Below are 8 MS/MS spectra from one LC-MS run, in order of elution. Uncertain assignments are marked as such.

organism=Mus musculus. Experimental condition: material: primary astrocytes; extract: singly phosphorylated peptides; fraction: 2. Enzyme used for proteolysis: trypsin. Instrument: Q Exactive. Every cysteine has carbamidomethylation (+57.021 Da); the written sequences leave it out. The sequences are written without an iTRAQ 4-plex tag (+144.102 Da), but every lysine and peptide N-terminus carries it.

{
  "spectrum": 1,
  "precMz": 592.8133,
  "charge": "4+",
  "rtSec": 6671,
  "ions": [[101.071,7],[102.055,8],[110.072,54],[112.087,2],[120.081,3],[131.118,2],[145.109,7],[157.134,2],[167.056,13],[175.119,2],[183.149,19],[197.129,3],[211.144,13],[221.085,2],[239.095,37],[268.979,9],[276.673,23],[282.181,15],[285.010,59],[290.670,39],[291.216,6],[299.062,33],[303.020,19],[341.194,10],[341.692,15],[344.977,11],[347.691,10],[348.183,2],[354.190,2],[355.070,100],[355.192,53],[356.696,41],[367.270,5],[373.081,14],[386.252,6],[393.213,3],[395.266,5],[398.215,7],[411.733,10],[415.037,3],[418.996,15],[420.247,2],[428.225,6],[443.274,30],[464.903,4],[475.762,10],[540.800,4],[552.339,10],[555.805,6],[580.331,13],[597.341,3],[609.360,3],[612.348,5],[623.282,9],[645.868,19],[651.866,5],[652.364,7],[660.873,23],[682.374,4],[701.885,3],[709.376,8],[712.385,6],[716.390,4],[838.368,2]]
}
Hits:
1. VAAGHELQPLAIVDQRPS[+79.9663]SR: 55%
2. VAAGHELQPLAIVDQRPSS[+79.9663]R: 45%
Same sequence; the site is what is uncertain.
Neutral mass: 2367.224 Da
Explained peaks, assuming the first: H immonium (110.072); b6^2 (355.192); y6-H3PO4^2 (356.696); b5^2 (290.670); b4 (443.274); y12-H3PO4^2 (660.873); internal-PLA (282.181); b5 (580.331); a5 (552.339); b7^2 (411.733); b8^2 (475.762); E immonium (102.055); b6 (709.376); Q immonium (101.071); tag ion (145.109); y10-H3PO4^2 (555.805); y4-H3PO4 (428.225); b3 (386.252); y6-H3PO4 (712.385); y11-H3PO4^2 (612.348); internal-PLAI (395.266); internal-PLAIVD (609.360); R-NH3 immonium (112.087); y1 (175.119)

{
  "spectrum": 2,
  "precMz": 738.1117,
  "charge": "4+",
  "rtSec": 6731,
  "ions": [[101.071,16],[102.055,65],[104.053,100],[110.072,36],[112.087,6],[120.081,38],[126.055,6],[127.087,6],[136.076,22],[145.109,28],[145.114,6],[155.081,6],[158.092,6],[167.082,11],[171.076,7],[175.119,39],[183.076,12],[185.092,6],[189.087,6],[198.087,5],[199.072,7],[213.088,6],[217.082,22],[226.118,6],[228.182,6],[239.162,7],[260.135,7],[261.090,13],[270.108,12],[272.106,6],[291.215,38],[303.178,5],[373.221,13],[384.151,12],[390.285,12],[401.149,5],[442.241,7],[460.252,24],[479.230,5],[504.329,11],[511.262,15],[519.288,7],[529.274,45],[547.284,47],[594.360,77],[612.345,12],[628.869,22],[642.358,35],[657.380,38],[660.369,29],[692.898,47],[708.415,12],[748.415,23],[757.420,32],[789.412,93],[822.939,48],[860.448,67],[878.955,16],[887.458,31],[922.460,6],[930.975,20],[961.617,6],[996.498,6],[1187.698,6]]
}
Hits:
1. DLSSLEAMSEMEAGS[+79.9663]PENKKQR: 99%
Theoretical neutral mass: 2948.3986 Da
Neutral mass: 2948.418 Da
Explained peaks: M immonium (104.053); b6 (789.412); y7^2 (594.360); b7 (860.448); E immonium (102.055); y12-H3PO4^2 (822.939); y10-H3PO4^2 (692.898); b4 (547.284); b4-H2O (529.274); y1 (175.119); y9-H3PO4^2 (657.380); b5-H2O (642.358); y11-H3PO4^2 (757.420); y13-H3PO4^2 (887.458); b5 (660.369); tag ion (145.109); b3 (460.252); y8-H3PO4^2 (628.869); internal-SE (217.082); y14-H3PO4^2 (930.975); Q immonium (101.071); b2 (373.221); internal-EM (261.090); b1 (260.135); b3-H2O (442.241); internal-SE-H2O (199.072); a4 (519.288); internal-SE-CO (189.087); y5 (961.617); y15-H3PO4^2 (996.498); y1-NH3 (158.092); y7 (1187.698); R-NH3 immonium (112.087); y2 (303.178)

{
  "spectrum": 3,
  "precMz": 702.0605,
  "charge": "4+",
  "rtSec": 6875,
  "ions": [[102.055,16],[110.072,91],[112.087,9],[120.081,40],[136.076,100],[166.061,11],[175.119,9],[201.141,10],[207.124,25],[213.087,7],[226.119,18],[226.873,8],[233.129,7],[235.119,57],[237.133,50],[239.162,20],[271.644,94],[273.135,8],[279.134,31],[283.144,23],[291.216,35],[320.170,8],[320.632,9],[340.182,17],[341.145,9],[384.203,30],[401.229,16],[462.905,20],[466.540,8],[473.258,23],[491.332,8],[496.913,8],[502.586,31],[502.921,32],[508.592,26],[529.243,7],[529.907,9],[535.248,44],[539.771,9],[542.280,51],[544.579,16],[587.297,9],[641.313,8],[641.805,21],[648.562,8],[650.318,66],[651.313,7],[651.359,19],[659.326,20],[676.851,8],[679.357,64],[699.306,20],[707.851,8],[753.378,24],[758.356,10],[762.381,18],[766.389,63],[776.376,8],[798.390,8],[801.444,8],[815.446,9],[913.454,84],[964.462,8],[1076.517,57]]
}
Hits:
1. GRDS[+79.9663]PYQSRGS[+79.9663]PHYFSPFRPY: 85%
2. GRDS[+79.9663]PYQS[+79.9663]RGSPHYFSPFRPY: 5%
Same sequence; the site is what is uncertain.
Theoretical neutral mass: 2804.2020 Da
Neutral mass: 2804.213 Da
Explained peaks, assuming the first: Y immonium (136.076); b4-H3PO4^2 (271.644); H immonium (110.072); y7 (913.454); y5 (679.357); y6 (766.389); y8 (1076.517); internal-PH (235.119); b4-H3PO4 (542.280); b3^2 (237.133); F immonium (120.081); y2 (279.134); internal-PH-CO (207.124); y4-NH3^2 (283.144); b3 (473.258); b11-H3PO4^2 (699.306); y5^2 (340.182); internal-PFR (401.229); b9-H3PO4^2 (587.297); b4^2 (320.632); R-NH3 immonium (112.087); b5-H3PO4^2 (320.170)

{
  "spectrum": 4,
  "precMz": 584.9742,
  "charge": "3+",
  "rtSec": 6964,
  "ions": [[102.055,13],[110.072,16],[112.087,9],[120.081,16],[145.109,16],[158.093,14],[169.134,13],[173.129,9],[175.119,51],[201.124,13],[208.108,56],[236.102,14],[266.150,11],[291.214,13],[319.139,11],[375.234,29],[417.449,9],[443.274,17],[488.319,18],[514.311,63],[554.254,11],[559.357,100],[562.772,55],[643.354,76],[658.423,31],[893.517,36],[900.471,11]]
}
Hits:
1. QGLAETSS[+79.9663]PVAISLR: 60%
2. QGLAETS[+79.9663]SPVAISLR: 25%
3. QGLAET[+79.9663]SSPVAISLR: 15%
Same sequence; the site is what is uncertain.
Neutral mass: 1751.901 Da
Explained peaks, assuming the first: y5 (559.357); b5 (643.354); b4 (514.311); y1 (175.119); y6 (658.423); y3 (375.234); y4 (488.319); b3 (443.274); tag ion (145.109); y1-NH3 (158.093); internal-IS (201.124); E immonium (102.055); R-NH3 immonium (112.087); internal-IS-CO (173.129)

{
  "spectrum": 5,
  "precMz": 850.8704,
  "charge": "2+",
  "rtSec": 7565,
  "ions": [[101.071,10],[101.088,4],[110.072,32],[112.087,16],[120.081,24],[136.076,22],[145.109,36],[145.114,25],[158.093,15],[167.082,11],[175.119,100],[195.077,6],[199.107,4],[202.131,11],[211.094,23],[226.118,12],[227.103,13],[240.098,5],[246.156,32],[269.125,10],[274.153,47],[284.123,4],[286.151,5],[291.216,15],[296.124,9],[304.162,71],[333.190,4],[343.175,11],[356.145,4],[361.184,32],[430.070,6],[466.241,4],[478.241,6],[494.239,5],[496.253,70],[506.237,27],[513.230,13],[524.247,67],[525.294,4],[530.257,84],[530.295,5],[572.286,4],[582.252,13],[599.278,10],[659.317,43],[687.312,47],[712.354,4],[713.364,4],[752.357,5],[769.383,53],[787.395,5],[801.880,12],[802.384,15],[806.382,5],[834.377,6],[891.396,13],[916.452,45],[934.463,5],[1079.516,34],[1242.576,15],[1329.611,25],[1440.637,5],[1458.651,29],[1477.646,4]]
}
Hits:
1. ESYYFGLS[+79.9663]PEER: 99%
Theoretical neutral mass: 1699.7253 Da
Neutral mass: 1699.726 Da
Explained peaks: y1 (175.119); y4 (530.257); y2 (304.162); a3 (496.253); b3 (524.247); y7-H3PO4 (769.383); b1 (274.153); b4 (687.312); y8-H3PO4 (916.452); a4 (659.317); tag ion (145.109); y9-H3PO4 (1079.516); a1 (246.156); b2 (361.184); b3-H2O (506.237); y11-H3PO4 (1329.611); F immonium (120.081); Y immonium (136.076); R-NH3 immonium (112.087); y1-NH3 (158.093); y10-H3PO4 (1242.576); precursor-H3PO4^2 isotope (802.384); y4-NH3 (513.230); b6 (891.396); internal-PE (227.103); precursor-H3PO4^2 (801.880); b2-H2O (343.175); y5-H3PO4 (599.278); b5 (834.377); y2-H2O (286.151); a5 (806.382); a2 (333.190); internal-PE-CO (199.107); internal-PEE (356.145)

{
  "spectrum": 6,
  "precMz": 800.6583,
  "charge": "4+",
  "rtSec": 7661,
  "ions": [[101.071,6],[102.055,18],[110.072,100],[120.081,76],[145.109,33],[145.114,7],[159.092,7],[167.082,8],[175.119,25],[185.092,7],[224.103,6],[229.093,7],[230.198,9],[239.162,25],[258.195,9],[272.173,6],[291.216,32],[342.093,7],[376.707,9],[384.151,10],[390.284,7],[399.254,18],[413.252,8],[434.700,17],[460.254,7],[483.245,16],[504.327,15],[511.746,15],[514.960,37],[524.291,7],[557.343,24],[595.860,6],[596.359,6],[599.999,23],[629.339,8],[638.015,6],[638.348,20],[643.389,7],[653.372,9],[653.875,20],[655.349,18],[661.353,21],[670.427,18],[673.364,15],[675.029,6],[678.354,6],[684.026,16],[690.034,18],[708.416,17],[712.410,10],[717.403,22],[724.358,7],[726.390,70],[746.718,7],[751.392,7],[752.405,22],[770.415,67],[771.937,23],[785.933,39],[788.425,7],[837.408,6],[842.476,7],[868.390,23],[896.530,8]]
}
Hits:
1. LLGELHNLRDQHLNNSSFVPSTS[+79.9663]LQR: 55%
2. LLGELHNLRDQHLNNSSFVPS[+79.9663]TSLQR: 20%
3. LLGELHNLRDQHLNNSSFVPST[+79.9663]SLQR: 20%
Same sequence; the site is what is uncertain.
Neutral mass: 3198.604 Da
Explained peaks, assuming the first: H immonium (110.072); F immonium (120.081); y7-H3PO4 (770.415); b12^2 (785.933); tag ion (145.109); y1 (175.119); b4 (557.343); b14^3 (599.999); y7 (868.390); b11^2 (717.403); b5 (670.427); E immonium (102.055); y7^2 (434.700); y6-H3PO4 (673.364); b1 (258.195); a1 (230.198); b10^2 (653.372); internal-PS-H2O (167.082); b13^2 (842.476); internal-NN (229.093); internal-PS (185.092); b12^3 (524.291); Q immonium (101.071); b15^3 (638.015); b9^2 isotope (596.359); b9^2 (595.860)

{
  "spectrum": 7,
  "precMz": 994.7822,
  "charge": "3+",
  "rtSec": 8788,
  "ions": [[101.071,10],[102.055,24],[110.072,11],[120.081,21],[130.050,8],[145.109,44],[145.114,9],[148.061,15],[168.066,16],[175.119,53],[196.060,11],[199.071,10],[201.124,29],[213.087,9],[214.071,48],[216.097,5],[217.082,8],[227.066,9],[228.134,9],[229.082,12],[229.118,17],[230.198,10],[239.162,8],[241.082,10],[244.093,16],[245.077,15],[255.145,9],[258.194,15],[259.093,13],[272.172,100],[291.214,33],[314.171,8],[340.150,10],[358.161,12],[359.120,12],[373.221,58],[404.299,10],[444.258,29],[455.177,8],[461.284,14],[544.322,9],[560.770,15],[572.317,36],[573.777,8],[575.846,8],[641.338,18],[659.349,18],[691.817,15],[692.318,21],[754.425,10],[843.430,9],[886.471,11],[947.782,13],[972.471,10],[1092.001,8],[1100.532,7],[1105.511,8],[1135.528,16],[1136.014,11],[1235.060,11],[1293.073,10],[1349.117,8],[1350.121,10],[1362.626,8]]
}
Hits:
1. LDAQSLNLSQEDFDRYMSGQTS[+79.9663]PR: 50%
2. LDAQSLNLS[+79.9663]QEDFDRYMSGQTSPR: 15%
3. LDAQSLNLSQEDFDRYMS[+79.9663]GQTSPR: 15%
4. LDAQSLNLSQEDFDRY[+79.9663]MSGQTSPR: 10%
Same sequence; the site is what is uncertain.
Neutral mass: 2981.325 Da
Explained peaks, assuming the first: y2 (272.172); b2 (373.221); y1 (175.119); tag ion (145.109); b4 (572.317); b3 (444.258); E immonium (102.055); F immonium (120.081); b5 (659.349); b5-H2O (641.338); b1 (258.194); b7 (886.471); Q immonium (101.071); b6-H2O (754.425); a1 (230.198); a4 (544.322); y2-NH3 (255.145)

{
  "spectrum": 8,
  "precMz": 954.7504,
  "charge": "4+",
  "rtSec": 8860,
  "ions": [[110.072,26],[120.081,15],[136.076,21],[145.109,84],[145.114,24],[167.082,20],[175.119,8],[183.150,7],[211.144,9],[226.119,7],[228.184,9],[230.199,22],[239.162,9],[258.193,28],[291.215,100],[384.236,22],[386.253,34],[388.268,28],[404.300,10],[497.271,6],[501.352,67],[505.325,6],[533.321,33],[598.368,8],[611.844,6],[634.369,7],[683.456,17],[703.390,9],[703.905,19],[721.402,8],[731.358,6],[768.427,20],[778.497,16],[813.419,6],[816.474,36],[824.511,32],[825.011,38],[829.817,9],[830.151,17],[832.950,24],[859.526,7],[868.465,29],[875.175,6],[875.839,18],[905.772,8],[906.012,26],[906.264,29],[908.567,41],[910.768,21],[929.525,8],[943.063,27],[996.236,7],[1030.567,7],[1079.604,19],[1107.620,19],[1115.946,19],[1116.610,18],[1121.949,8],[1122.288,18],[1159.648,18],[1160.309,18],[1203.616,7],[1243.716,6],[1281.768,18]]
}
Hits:
1. IQFTSLYHKEEAPAS[+79.9663]PLRPLYPQIS[+79.9663]PLK: 95%
Theoretical neutral mass: 3814.9830 Da
Neutral mass: 3814.972 Da
Explained peaks: y1 (291.215); tag ion (145.109); y3 (501.352); y7-H3PO4 (908.567); y13-H3PO4^2 isotope (825.011); b6-H2O (816.474); b2 (386.253); b3 (533.321); y13-H3PO4^2 (824.511); b12^2 (868.465); b1 (258.193); H immonium (110.072); b11^2 (832.950); a1 (230.199); Y immonium (136.076); b10^2 (768.427); b9^2 (703.905); y10-H3PO4 (1281.768); y5-H3PO4 (683.456); F immonium (120.081); y2 (404.300); internal-PL (211.144); b5-H2O (703.390); b5 (721.402); internal-PQ (226.119); b4 (634.369); internal-PL-CO (183.150); a3 (505.325)